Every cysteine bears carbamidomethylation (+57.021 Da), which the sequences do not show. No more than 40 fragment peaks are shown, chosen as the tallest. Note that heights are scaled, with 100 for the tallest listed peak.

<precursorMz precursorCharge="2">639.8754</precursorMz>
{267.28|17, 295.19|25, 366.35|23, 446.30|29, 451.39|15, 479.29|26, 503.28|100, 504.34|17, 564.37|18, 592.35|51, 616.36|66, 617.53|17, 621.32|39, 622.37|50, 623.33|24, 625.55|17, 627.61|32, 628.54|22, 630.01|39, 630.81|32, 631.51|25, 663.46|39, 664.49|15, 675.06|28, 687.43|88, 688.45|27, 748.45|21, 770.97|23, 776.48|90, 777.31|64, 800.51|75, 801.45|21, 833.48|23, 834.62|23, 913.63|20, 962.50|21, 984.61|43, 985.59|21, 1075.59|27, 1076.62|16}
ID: FFALLALGEIGK 99%
Mods: none
Precursor mass error: -1.7 ppm
Order not shown by the fragments: G11-K12
Marked peaks: 446.30 y(4), 503.28 y(5), 616.36 y(6), 687.43 y(7), 800.51 y(8), 913.63 y(9), 984.61 y(10), 295.19 b(2), 366.35 b(3), 479.29 b(4), 592.35 b(5), 663.46 b(6), 776.48 b(7), 833.48 b(8), 962.50 b(9), 1075.59 b(10), 267.28 a(2), 451.39 a(4), 564.37 a(5), 748.45 a(7), 504.34 y(5) M+1, 617.53 y(6) M+1, 664.49 b(6) M+1, 688.45 y(7) M+1, 801.45 y(8) M+1, 985.59 y(10) M+1, 1076.62 b(10) M+1

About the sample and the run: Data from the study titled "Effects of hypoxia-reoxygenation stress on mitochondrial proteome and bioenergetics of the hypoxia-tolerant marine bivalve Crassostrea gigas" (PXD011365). Taxonomy: Magallana gigas. Conditions of this sample: material: gill mitochondria; extract: phosphoprotein-enriched mitochondrial proteins. Digestion enzyme: trypsin. Expect fragment mass errors of up to 0.5 m/z.